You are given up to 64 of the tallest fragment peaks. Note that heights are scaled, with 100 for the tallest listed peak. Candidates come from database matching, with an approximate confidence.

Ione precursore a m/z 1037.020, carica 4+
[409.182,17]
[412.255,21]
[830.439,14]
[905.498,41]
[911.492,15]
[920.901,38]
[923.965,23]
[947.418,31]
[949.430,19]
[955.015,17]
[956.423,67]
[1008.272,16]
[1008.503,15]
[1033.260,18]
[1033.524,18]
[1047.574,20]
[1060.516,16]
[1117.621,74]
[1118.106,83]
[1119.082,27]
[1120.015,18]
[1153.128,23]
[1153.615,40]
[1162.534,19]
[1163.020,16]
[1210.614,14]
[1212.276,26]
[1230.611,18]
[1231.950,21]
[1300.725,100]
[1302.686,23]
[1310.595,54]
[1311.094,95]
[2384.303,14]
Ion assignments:
412.255 → y4
905.498 → y9
1047.574 → y11
1300.725 → y14
955.015 → y20^2+
1117.621 → y23^2+
1153.128 → y24^2+
920.901 → b16^2+
956.423 → b17^2+
1162.534 → b21^2+
1310.595 → b24^2+
947.418 → b17-H2O^2+
1311.094 → b24^2+ 13C
Proposed sequence: DGTGWASKQEQHEEEKAPEVSPAQPKPGVAAPPEVAPAPK
Confidence in the match: possible
Next best: none

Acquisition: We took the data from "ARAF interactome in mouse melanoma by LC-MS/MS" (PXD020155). The sample was taken from Mus musculus. Sample conditions: strain: NRAS-mutated mouse melanoma cells; material: cultured melanoma cells; medium: HAM F-12 with 10% fetal bovine serum; extract: anti-ARAF immunoprecipitation, on-bead tryptic digest. Proteins were subjected to digestion with trypsin. Note that the data were acquired on Q Exactive HF-X with HCD fragmentation.